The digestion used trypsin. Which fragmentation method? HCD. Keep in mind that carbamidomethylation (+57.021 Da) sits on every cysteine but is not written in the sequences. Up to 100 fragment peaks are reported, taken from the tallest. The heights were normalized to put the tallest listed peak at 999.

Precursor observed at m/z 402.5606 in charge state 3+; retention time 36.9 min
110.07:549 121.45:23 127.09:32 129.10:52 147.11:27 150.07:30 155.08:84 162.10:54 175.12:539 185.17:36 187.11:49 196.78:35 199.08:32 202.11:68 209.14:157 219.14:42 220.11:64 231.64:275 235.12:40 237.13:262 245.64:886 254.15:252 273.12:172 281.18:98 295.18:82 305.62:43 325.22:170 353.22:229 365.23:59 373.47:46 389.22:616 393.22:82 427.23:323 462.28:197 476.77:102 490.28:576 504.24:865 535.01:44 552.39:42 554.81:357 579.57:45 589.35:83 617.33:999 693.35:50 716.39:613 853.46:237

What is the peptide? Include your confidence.
PGVVHVIDVDR - 0.99

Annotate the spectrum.
y1+ at 175.12; y3+ at 389.22; y4+ at 504.24; y5+ at 617.33; y6+ at 716.39; y7+ at 853.46; y7++ at 427.23; y8++ at 476.77; y10++ at 554.81; b2+ at 155.08; b3+ at 254.15; b4+ at 353.22; b5+ at 490.28; b5++ at 245.64; b6+ at 589.35; b6++ at 295.18; y2-NH3+ at 273.12; a2+ at 127.09; a4+ at 325.22; a5+ at 462.28; int(VH-CO) at 209.14; int(VH) at 237.13; int(GVVH) at 393.22; imm H at 110.07

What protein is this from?
Aquaporin-4 (AQP4, P55087), residues 296 to 306.

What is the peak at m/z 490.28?
The ion b5+ accounts for m/z 490.28: the first 5 residues (PGVVH), charge 1+.

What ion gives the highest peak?
What appears at m/z 617.33 is y5+, namely the last 5 residues (IDVDR), charge 1+.